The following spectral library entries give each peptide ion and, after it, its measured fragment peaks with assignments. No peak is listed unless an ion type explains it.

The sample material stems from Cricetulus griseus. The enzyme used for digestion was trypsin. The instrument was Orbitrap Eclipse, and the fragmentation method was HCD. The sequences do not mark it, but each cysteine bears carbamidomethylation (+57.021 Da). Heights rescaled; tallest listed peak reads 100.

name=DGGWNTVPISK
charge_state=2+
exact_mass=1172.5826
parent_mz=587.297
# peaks
• 129.1018 81.6 (y1-H2O)
• 147.1121 15.8 (y1)
• 159.0911 75.0 (imm W)
• 173.0558 13.3 (b2)
• 234.1443 37.5 (y2)
• 298.1761 8.9 (int(TVP))
• 444.2813 100.0 (y4)
• 501.2773 58.3 (y9++)
• 543.3478 16.0 (y5)
• 644.3976 21.8 (y6)
• 741.4108 11.3 (y7-NH3)
• 758.4368 44.6 (y7)
END
Posterior probability: 99%

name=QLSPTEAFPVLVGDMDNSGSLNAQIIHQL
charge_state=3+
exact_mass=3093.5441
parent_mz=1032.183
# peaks
• 214.1554 36.1 (a2)
• 242.1498 64.4 (b2)
• 310.2116 46.2 (int(PVL))
• 397.2186 100.0 (y3)
• 510.3053 29.1 (y4)
• 546.2537 31.2 (int(PTEAF))
• 623.3882 49.7 (y5)
• 709.3552 30.8 (b7-H2O)
• 710.3337 28.5 (b7-NH3)
• 727.3636 29.9 (b7)
• 751.4414 27.9 (y6)
• 822.4789 27.7 (y7)
• 856.4225 39.6 (b8-H2O)
• 857.4154 51.6 (b8-NH3)
• 874.4255 68.4 (b8)
• 936.5190 74.2 (y8)
• 1042.5515 29.4 (a10)
• 1049.5920 29.1 (y9)
• 1070.5507 48.8 (b10)
• 1136.6378 67.1 (y10)
• 1183.6306 48.1 (b11)
• 1193.6436 60.2 (y11)
• 1264.6866 37.7 (b12-H2O)
• 1280.6764 27.4 (y12)
• 1814.8330 31.5 (b17)
END
Posterior probability: 99%

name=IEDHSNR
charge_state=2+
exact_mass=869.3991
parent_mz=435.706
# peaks
• 102.0548 11.4 (imm E)
• 110.0708 38.6 (imm H)
• 175.1183 19.7 (y1)
• 215.1383 70.5 (a2)
• 225.0973 8.8 (int(HS))
• 243.1329 27.6 (b2)
• 253.0921 10.9 (int(DH))
• 257.1290 34.0 (y4++)
• 289.1610 8.0 (y2)
• 305.6370 11.8 (y5-H2O++)
• 314.6424 66.5 (y5++)
• 370.1583 64.5 (y6-H2O++)
• 376.1930 47.9 (y3)
• 379.1632 59.0 (y6++)
• 426.7010 12.0 (parent-H2O++)
• 513.2500 71.5 (y4)
• 610.2667 6.4 (y5-H2O)
• 611.2562 6.4 (y5-NH3)
• 628.2773 100.0 (y5)
• 739.3064 9.9 (y6-H2O)
• 757.3194 73.5 (y6)
END
Posterior probability: 99%

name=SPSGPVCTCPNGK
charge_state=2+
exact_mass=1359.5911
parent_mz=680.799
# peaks
• 147.1127 23.2 (y1)
• 157.0961 67.0 (a2)
• 185.0921 32.8 (b2)
• 204.1337 23.0 (y2)
• 244.1280 100.0 (a3)
• 415.2324 42.8 (y4)
• 516.7331 28.7 (y9++)
• 545.2419 22.1 (y10++)
• 637.2875 41.9 (y12++)
• 676.3024 26.5 (y6)
• 836.3424 48.2 (y7)
• 1032.4407 43.6 (y9)
• 1089.4711 42.5 (y10)
• 1176.5149 50.3 (y11)
END
Posterior probability: 99%

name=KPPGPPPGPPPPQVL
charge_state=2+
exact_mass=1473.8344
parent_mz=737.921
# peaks
• 226.1536 24.1 (b2)
• 231.1690 44.8 (y2)
• 349.1844 42.4 (int(PPGP))
• 461.7583 42.7 (b10++)
• 510.2864 56.3 (b11++)
• 553.3320 45.3 (y5)
• 558.8091 32.6 (b12++)
• 622.8420 100.0 (b13++)
• 650.3875 33.5 (y6)
• 672.3773 57.9 (b14++)
• 672.8736 62.9 (b14++ isotope)
• 728.4068 30.3 (b8)
• 729.4022 36.4 (parent-NH3++)
• 825.4591 37.7 (b9)
• 922.4999 44.9 (b10)
• 1244.6577 56.3 (b13)
END
Posterior probability: 99%